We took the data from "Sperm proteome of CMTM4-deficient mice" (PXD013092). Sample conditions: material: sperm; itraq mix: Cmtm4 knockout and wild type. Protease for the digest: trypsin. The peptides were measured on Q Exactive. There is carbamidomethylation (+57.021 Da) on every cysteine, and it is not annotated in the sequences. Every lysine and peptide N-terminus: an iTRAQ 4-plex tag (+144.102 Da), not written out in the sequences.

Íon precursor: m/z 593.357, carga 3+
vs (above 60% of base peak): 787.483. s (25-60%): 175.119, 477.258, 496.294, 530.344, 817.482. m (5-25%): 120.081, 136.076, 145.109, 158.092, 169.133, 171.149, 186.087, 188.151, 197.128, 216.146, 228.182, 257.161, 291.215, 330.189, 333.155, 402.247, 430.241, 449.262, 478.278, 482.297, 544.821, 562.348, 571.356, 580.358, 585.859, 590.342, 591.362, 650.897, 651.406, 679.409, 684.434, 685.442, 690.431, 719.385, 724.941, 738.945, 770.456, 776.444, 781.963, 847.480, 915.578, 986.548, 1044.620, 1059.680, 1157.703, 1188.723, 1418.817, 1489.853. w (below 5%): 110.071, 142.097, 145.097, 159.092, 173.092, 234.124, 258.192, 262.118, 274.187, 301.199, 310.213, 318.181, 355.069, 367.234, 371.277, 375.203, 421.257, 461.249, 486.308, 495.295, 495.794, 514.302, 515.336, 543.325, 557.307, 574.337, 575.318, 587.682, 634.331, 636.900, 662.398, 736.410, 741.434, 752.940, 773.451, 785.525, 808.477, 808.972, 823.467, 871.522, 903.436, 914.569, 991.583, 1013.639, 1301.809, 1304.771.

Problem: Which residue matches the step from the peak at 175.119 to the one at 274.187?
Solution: The residue matching the gap of 99.068 is valine (V), residue mass 99.068.

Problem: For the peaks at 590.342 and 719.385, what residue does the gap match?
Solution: Spacing 129.043 -> glutamate (E), residue mass 129.043.

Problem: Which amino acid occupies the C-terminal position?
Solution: R (arginine).

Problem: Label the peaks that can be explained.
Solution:
mz,ion
120.081,F immonium
145.109,intact tag
158.092,y1-NH3
169.133,int PV-CO
175.119,y1
188.151,a1
197.128,int PV
216.146,b1
234.124,int NF-CO
257.161,y2-NH3
262.118,int NF
274.187,y2
310.213,int PVL
318.181,int LGF
330.189,b2
367.234,int PVLG
375.203,int NFL
402.247,int EK
421.257,y3
449.262,a3
461.249,y4-NH3
477.258,b3
478.278,y4
496.294,b6^2
514.302,int PVLGF
530.344,y8^2
544.821,b7^2
562.348,a4
574.337,y5-NH3
585.859,y9-H2O^2
587.682,precursor-NH3^3
590.342,b4
591.362,y5
650.897,b9^2
651.406,y10^2
662.398,int FLEK
679.409,b10^2
690.431,y6
719.385,b5
724.941,y11^2
752.940,b11^2
770.456,y7-NH3
773.451,y12-NH3^2
781.963,y12^2
787.483,y7
991.583,b6
1059.680,y8
1188.723,y9
1301.809,y10

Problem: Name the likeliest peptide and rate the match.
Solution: ANFLEKPVLGFVR, high, 99%

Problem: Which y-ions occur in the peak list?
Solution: y1, y2, y3, y4, y5, y6, y7, y8, y9, y10, y11 and y12.

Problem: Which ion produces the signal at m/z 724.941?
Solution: m/z 724.941 corresponds to y11^2, i.e. the last 11 residues (FLEKPVLGFVR), charge 2+.

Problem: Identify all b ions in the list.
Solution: b1, b2, b3, b4, b5, b6, b7, b9, b10 and b11.

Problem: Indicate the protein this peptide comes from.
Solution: Band 3 anion transport protein (Slc4a1, P04919), residues 247 to 259.